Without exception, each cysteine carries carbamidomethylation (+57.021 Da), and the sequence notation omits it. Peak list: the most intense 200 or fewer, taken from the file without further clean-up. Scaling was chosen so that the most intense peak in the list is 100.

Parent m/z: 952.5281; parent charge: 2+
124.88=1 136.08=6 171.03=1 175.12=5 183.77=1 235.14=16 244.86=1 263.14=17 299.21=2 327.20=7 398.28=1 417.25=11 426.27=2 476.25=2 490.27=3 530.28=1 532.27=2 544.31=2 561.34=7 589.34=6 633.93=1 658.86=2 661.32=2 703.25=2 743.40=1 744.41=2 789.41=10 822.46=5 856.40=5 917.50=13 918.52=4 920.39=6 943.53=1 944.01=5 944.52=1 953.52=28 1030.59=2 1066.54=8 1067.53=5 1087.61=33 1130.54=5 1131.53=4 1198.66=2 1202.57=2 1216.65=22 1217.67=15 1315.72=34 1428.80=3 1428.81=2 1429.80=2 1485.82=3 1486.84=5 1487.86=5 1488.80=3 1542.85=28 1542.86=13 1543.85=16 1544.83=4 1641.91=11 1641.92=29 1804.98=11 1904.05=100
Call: VYVGGLVEGIKKEDLER
Conf.: 99%
Next best: none
Molecular formula: C85H142N22O27
Precursor mass error: +0.1 ppm
Matched intensity: 69%
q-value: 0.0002
Order not fixed by the main ion series: L15-E16
Peaks accounted for:
| m/z | ion |
|---|---|
| 136.08 | immonium Y |
| 175.12 | y1 |
| 235.14 | a2 |
| 263.14 | b2 |
| 299.21 | internal GIK |
| 327.20 | internal VGGL |
| 417.25 | y3 |
| 476.25 | b5 |
| 532.27 | y4 |
| 544.31 | y9(2+) |
| 561.34 | a6 |
| 589.34 | b6 |
| 661.32 | y5 |
| 744.41 | b14(2+) |
| 789.41 | y6 |
| 917.50 | y7 |
| 943.53 | p-H2O(2+) |
| 944.01 | p-NH3(2+) |
| 1030.59 | y8 |
| 1087.61 | y9 |
| 1198.66 | y10-H2O |
| 1216.65 | y10 |
| 1315.72 | y11 |
| 1428.81 | y12 |
| 1485.82 | y13 |
| 1542.85 | y14 |
| 1543.85 | y14 M+1 |
| 1641.91 | y15 |
| 1804.98 | y16 |
| 1904.05 | p |

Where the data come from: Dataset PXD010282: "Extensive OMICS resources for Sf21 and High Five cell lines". Species in the dataset: Spodoptera frugiperda and Trichoplusia ni. Experimental condition: strain: High Five; material: cells; extract: tryptic peptides, high pH reversed-phase prefractionated; method: MaxQuant Andromeda peak list, HCD FTMS. For digestion, trypsin was used. Where isotope peaks gave a fragment's charge, it was converted to its singly charged m/z.